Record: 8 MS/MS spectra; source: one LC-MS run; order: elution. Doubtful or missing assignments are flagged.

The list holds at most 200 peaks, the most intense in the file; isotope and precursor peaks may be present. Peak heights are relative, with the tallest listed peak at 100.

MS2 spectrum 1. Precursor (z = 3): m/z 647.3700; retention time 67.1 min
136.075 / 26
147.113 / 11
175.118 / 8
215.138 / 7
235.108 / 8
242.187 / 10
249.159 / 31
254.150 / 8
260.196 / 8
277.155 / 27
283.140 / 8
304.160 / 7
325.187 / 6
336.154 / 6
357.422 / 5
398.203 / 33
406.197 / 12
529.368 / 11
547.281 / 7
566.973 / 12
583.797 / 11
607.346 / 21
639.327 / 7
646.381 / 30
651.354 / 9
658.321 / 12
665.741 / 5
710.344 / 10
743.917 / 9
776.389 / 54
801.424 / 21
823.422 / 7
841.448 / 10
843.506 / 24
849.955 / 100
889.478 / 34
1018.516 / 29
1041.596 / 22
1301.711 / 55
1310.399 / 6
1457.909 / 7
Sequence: IKPN(deam)GKPYPVNSDVGILK
Estimated confidence: fairly high
Other contenders: -
Chemical formula: C89H146N22O26; Explained intensity: 48%; Species: Caenorhabditis elegans; Residues whose order the peaks leave open: I1-K2, G5-K6, P7-Y8, P9-D13, V14-I16
Annotation: 147.113 -> y1, 260.196 -> y2, 529.368 -> y5, 1041.596 -> y10, 1301.711 -> y12, 651.354 -> y12^2, 743.917 -> y14^2, 801.424 -> y15^2, 849.955 -> y16^2, 566.973 -> y16^3, 242.187 -> b2, 841.448 -> y16-NH3^2, 398.203 -> int KPN(deam)G, 658.321 -> int PN(deam)GKPY, 136.075 -> imm Y

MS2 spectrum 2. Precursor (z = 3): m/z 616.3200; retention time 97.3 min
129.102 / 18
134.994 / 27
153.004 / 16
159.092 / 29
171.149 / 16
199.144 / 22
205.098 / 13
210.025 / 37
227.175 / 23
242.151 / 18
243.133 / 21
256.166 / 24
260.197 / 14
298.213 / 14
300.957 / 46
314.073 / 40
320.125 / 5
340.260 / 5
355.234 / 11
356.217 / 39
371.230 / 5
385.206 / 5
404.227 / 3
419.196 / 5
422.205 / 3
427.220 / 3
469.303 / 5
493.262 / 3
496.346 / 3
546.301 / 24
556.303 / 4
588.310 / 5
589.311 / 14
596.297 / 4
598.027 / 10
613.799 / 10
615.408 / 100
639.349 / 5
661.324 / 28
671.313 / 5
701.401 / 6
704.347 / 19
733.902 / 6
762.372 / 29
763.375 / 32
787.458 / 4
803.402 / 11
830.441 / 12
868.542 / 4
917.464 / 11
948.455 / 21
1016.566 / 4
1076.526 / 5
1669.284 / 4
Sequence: KQFPSIEVNVDEELAK isolated at M+1
Estimated confidence: medium
Other contenders: KQFPSIEVN(deam)VDEELAK, very low
The extra dalton could be deamidation or an isotope peak.
Species: Caenorhabditis elegans
Annotation, assuming the first: 589.311 -> y5, 704.347 -> y6, 803.402 -> y7, 917.464 -> y8, 404.227 -> b3, 588.310 -> b5, 701.401 -> b6, 830.441 -> b7, 129.102 -> y1-H2O
Further peaks fit a co-eluting peptide: LQSQVTLQWTDGNTVR (3+), giving 242.151 -> b2, 546.301 -> y5, 556.303 -> b5, 661.324 -> y6, 762.372 -> y7, 948.455 -> y8

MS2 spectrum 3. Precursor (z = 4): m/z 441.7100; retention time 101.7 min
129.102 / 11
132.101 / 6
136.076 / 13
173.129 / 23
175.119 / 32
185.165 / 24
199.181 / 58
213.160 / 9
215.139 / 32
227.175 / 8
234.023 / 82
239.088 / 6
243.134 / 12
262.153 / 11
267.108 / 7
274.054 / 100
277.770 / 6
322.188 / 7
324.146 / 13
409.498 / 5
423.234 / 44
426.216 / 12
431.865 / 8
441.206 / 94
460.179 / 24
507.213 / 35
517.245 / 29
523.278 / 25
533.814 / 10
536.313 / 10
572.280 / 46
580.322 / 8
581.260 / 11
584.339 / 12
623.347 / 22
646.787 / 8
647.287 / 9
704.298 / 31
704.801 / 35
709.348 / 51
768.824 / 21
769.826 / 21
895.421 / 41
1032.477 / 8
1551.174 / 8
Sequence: LLEDMEHWHFYSR isolated at M+1
Estimated confidence: high
Other contenders: -
Chemical formula: C81H111N21O22S; Explained intensity: 35%; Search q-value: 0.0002; Species: Caenorhabditis elegans; Residues whose order the peaks leave open: F10-Y11
Annotation: 175.119 -> y1, 262.153 -> y2, 572.280 -> y4, 709.348 -> y5, 895.421 -> y6, 1032.477 -> y7, 581.260 -> y8^2, 646.787 -> y9^2, 704.298 -> y10^2, 768.824 -> y11^2, 227.175 -> b2, 199.181 -> a2, 136.076 -> imm Y, 647.287 -> y9^2 13C, 704.801 -> y10^2 13C

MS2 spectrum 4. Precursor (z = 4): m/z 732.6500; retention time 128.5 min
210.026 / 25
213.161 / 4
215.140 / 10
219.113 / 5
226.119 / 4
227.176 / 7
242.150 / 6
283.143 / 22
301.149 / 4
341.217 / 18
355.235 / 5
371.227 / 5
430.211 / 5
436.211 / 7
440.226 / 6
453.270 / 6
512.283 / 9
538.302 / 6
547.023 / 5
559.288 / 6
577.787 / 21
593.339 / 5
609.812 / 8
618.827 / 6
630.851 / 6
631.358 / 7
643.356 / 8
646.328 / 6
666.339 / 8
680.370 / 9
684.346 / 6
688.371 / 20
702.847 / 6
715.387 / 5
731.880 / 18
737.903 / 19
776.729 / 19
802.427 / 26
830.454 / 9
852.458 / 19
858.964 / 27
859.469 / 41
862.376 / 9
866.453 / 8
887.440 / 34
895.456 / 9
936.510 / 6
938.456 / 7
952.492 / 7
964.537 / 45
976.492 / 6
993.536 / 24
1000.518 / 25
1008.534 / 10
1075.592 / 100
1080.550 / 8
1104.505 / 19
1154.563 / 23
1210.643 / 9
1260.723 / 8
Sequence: KNNTPFGQLPILEVDGKPLGQSYAIAR isolated at M+1
Estimated confidence: fairly high
Other contenders: -
Chemical formula: C132H212N36O39; Explained intensity: 47%; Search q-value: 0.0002; Species: Caenorhabditis elegans; Residues whose order the peaks leave open: K1-N3, T4-Q8, P10-I11, G16-K17, P18-Q21, Y23-R27
Annotation: 593.339 -> y5, 680.370 -> y6, 1075.592 -> y10, 538.302 -> y10^2, 1260.723 -> y12, 630.851 -> y12^2, 688.371 -> y13^2, 737.903 -> y14^2, 802.427 -> y15^2, 858.964 -> y16^2, 643.356 -> y24^4, 887.440 -> b8, 1000.518 -> b9, 1210.643 -> b11, 226.119 -> b2-NH3, 440.226 -> b4-H2O, 684.346 -> b6-H2O, 1080.550 -> b10-NH3, 301.149 -> int DGK, 453.270 -> int PILE, 631.358 -> y12^2 13C, 859.469 -> y16^2 13C

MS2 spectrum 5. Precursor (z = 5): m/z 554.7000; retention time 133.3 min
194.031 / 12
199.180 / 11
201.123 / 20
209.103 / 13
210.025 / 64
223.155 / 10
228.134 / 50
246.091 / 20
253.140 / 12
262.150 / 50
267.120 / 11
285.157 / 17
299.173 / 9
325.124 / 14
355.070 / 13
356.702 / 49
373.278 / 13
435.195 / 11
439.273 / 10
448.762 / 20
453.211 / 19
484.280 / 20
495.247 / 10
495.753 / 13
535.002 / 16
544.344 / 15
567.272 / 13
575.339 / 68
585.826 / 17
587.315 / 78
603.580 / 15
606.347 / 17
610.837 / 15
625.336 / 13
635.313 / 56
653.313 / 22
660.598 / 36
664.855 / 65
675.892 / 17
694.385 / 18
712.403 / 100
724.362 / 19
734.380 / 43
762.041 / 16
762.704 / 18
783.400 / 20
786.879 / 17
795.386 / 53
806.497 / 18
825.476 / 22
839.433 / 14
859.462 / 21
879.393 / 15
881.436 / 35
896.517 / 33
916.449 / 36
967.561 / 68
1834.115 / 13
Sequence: INMAHLC(cam)IVASHAIN(deam)GVAALHSDLLK
Estimated confidence: low
Other contenders: INMAHLC(cam)IVASHAINGVAALHSDLLK isolated at M+1, very low
The extra dalton could be deamidation or an isotope peak.
Species: Caenorhabditis elegans
Annotation, assuming the first: 373.278 -> y3, 575.339 -> y5, 712.403 -> y6, 356.702 -> y6^2, 825.476 -> y7, 896.517 -> y8, 448.762 -> y8^2, 967.561 -> y9, 484.280 -> y9^2, 859.462 -> y17^2, 228.134 -> b2, 567.272 -> b5, 694.385 -> y6-H2O, 610.837 -> y12-H2O^2, 299.173 -> int GVAA, 453.211 -> int LHSD

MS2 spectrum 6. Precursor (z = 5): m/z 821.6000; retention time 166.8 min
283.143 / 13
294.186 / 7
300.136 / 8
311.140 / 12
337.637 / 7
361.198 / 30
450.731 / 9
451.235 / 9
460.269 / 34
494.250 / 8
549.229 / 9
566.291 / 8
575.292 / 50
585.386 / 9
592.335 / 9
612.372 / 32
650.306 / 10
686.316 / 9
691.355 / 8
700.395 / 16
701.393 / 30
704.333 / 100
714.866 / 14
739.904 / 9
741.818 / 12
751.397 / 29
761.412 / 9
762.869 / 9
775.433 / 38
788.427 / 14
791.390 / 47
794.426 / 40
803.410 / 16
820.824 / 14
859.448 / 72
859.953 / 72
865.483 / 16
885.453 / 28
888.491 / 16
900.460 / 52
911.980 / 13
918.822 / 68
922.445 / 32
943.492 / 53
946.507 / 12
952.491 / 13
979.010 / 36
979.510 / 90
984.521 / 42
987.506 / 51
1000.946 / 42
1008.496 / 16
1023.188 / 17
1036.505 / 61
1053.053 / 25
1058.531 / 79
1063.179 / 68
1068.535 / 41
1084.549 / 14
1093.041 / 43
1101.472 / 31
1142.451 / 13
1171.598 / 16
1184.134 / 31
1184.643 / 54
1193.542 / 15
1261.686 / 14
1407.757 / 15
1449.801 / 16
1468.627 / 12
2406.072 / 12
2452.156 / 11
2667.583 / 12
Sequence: KLQLEYVDLYLAHMPAAFNDDMSEHIASPVEDVWR isolated at M+1
Estimated confidence: medium
Other contenders: KLQLEYVDLYLAHMPAAFN(deam)DDMSEHIASPVEDVWR, very low
The extra dalton could be deamidation or an isotope peak.
Species: Caenorhabditis elegans
Annotation, assuming the first: 361.198 -> y2, 460.269 -> y3, 575.292 -> y4, 704.333 -> y5, 803.410 -> y6, 900.460 -> y7, 450.731 -> y7^2, 987.506 -> y8, 494.250 -> y8^2, 1058.531 -> y9, 1171.598 -> y10, 762.869 -> y13^2, 1193.542 -> y21^2, 612.372 -> b5, 775.433 -> b6, 1449.801 -> b12, 859.448 -> b14^2, 943.492 -> b16^2, 979.010 -> b17^2, 686.316 -> y5-H2O, 300.136 -> int MPA, 451.235 -> y7^2 13C, 859.953 -> b14^2 13C, 979.510 -> b17^2 13C

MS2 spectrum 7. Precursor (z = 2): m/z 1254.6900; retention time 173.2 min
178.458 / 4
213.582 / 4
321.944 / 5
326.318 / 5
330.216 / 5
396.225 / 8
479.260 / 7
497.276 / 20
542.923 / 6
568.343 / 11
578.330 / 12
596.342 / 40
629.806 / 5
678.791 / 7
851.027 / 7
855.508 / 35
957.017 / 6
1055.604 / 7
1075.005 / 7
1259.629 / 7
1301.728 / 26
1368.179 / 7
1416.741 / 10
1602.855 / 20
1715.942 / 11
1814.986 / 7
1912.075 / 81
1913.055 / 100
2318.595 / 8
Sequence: TPLGQVPVLSVDGFEIPQSAAIIR isolated at M+1
Estimated confidence: fairly high
Other contenders: -
Chemical formula: C114H187N29O34; Explained intensity: 56%; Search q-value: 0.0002; Species: Caenorhabditis elegans; Residues whose order the peaks leave open: T1-Q5, P7-V8, S10-V11, G13-I16, P17-R24
Annotation: 855.508 -> y8, 1301.728 -> y12, 1416.741 -> y13, 1602.855 -> y15, 1715.942 -> y16, 1912.075 -> y18, 497.276 -> b5, 596.342 -> b6, 479.260 -> b5-H2O, 578.330 -> b6-H2O, 396.225 -> int PLGQ

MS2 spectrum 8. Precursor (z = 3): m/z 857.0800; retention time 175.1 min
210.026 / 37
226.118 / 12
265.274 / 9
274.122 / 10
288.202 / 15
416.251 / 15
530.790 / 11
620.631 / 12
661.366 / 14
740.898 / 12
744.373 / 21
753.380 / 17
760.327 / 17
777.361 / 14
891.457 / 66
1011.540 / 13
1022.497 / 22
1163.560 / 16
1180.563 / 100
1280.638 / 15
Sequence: LC(cam)EFNIAESPGAVGTMTELMELR isolated at M+1
Estimated confidence: fairly high
Other contenders: -
Chemical formula: C109H178N28O37S3; Explained intensity: 60%; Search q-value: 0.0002; Species: Caenorhabditis elegans; Residues whose order the peaks leave open: L1-C2, E3-I6, A7-V13, G14-T15, T17-E18, L19-E21, L22-R23
Annotation: 288.202 -> y2, 661.366 -> y5, 891.457 -> y7, 1022.497 -> y8, 1180.563 -> y10, 274.122 -> b2, 777.361 -> b6, 760.327 -> b6-NH3, 226.118 -> int PGA

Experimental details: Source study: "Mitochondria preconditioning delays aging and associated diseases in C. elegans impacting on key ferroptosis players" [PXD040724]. The sample is from Caenorhabditis elegans. Sample details: material: whole worms; extract: tryptic digest of worm lysate. Digestion: trypsin. MS used: Q Exactive.